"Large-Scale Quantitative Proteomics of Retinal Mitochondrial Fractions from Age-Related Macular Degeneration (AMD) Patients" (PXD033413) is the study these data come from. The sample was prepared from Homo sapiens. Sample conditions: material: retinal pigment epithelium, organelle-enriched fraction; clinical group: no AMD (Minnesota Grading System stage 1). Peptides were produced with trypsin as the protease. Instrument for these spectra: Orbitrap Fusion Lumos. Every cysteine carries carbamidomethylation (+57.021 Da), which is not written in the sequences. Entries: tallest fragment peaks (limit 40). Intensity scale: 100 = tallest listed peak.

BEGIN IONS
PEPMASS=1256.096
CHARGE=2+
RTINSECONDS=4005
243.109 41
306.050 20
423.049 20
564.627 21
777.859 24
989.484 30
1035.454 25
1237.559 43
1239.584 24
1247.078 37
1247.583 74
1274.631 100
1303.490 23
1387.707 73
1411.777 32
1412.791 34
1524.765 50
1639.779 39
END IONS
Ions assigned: {"989.484": "y9", "1274.631": "y12", "1387.707": "y13", "1524.765": "y14", "1639.779": "y15", "243.109": "b2", "1237.559": "b10", "1247.078": "prec-H2O++", "1247.583": "prec-NH3++"}
Match: NQMQEQLDHLGEVQTESAGIQR
Confidence in the match: high, 90%
Lower-ranked matches: none in contention
Mods: none
Elemental formula: C102H167N33O39S
Share of listed intensity explained: 68%
Cleavages seen: 6 of 21
Source protein: Pleckstrin homology domain-containing family A member 5 (PLEKHA5, Q9HAU0)
Location: 734-755
Order taken from the database: N1-Q2, M3-L7, G11-V13, Q14-R22